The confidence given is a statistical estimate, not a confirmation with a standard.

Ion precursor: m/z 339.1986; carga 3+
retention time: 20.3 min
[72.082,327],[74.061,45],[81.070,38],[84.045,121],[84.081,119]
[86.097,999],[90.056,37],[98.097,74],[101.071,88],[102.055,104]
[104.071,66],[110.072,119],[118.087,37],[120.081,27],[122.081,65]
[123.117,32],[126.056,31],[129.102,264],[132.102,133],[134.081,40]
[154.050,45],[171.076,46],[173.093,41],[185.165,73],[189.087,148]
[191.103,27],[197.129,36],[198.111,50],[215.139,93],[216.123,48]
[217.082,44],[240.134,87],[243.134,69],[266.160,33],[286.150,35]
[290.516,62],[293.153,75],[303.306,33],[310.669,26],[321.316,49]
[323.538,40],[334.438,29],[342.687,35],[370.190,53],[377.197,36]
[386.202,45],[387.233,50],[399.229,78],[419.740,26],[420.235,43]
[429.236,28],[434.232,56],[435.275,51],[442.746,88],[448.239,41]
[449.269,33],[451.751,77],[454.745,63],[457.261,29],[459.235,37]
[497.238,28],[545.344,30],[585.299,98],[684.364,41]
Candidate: LEKQEKQL 50% / LERELKDL 25%
More than one sequence is compatible with the scan.
Measured neutral mass: 1014.574 Da
Identified fragments (top candidate):
[72.082,327] [unknown],[74.061,45] [unknown],[81.070,38] [unknown],[84.045,121] [imm. E-H2O],[84.081,119] [imm. K-NH3]
[86.097,999] [imm. L/I],[90.056,37] [unknown],[98.097,74] [unknown],[101.071,88] [imm. Q],[102.055,104] [imm. E]
[104.071,66] [unknown],[110.072,119] [unknown],[118.087,37] [unknown],[120.081,27] [unknown],[122.081,65] [unknown]
[123.117,32] [unknown],[126.056,31] [unknown],[129.102,264] [unknown],[132.102,133] [y_1],[134.081,40] [unknown]
[154.050,45] [unknown],[171.076,46] [unknown],[173.093,41] [unknown],[185.165,73] [unknown],[189.087,148] [unknown]
[191.103,27] [unknown],[197.129,36] [unknown],[198.111,50] [unknown],[215.139,93] [a_2],[216.123,48] [unknown]
[217.082,44] [unknown],[240.134,87] [unknown],[243.134,69] [b_2],[266.160,33] [unknown],[286.150,35] [unknown]
[290.516,62] [unknown],[293.153,75] [unknown],[303.306,33] [unknown],[310.669,26] [unknown],[321.316,49] [unknown]
[323.538,40] [unknown],[334.438,29] [unknown],[342.687,35] [unknown],[370.190,53] [unknown],[377.197,36] [unknown]
[386.202,45] [int EKQ],[387.233,50] [y_6^2+],[399.229,78] [unknown],[419.740,26] [unknown],[420.235,43] [unknown]
[429.236,28] [unknown],[434.232,56] [b_7-NH3^2+],[435.275,51] [unknown],[442.746,88] [b_7^2+],[448.239,41] [unknown]
[449.269,33] [unknown],[451.751,77] [y_7^2+],[454.745,63] [unknown],[457.261,29] [unknown],[459.235,37] [unknown]
[497.238,28] [unknown],[545.344,30] [unknown],[585.299,98] [unknown],[684.364,41] [unknown]

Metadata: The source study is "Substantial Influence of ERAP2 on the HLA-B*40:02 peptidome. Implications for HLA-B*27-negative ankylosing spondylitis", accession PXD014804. organism=Homo sapiens. Digestion enzyme: none used. Precursors were fragmented using HCD; instrument: Q Exactive.